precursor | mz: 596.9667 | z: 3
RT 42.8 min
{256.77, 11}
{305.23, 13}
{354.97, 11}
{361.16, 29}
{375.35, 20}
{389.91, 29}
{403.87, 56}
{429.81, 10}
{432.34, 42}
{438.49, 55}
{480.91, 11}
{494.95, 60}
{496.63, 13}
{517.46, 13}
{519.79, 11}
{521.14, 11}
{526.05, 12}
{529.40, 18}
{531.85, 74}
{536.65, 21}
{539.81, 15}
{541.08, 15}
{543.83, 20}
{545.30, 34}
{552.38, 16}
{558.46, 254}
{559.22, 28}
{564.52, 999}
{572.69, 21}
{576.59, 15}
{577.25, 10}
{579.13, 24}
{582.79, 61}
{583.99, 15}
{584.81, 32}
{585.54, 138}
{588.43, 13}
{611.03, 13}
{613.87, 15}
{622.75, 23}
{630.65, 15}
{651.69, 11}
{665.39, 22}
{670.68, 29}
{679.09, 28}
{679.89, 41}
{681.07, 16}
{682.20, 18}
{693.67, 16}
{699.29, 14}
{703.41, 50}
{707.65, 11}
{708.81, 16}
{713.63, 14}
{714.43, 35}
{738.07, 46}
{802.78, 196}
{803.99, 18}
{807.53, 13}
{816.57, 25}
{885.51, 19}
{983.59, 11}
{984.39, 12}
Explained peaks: {"y4": 432.34, "y7": 703.41, "y8": 816.57, "b6++": 403.87, "b8++": 543.83, "b10++": 622.75, "b7-H3PO4++": 438.49, "b8-H3PO4++": 494.95, "b9-H2O++ or y6-NH3": 585.54, "precursor-H3PO4+++": 564.52}
Suggested sequence: RRLS(ph)NVS(ph)LTGLGTVR (0.98)
Modifications: phosphorylation on S4 and phosphorylation on S7
Calculated monoisotopic mass: 1787.8808 Da
Matched intensity: 50%
Bonds covered: 5 of 14
Source protein: Serine/threonine-protein kinase D1 (Prkd1, Q62101)
Residues: 200-214

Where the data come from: Material from Mus musculus was analysed. The sample: run type: fraction series; material: testis; extract: phosphopeptides, SCX-IMAC enrichment; fraction: 12. Digest: trypsin. Instrument and fragmentation method: LTQ Orbitrap, CID. MS2 resolution: low (0.5 m/z tolerance).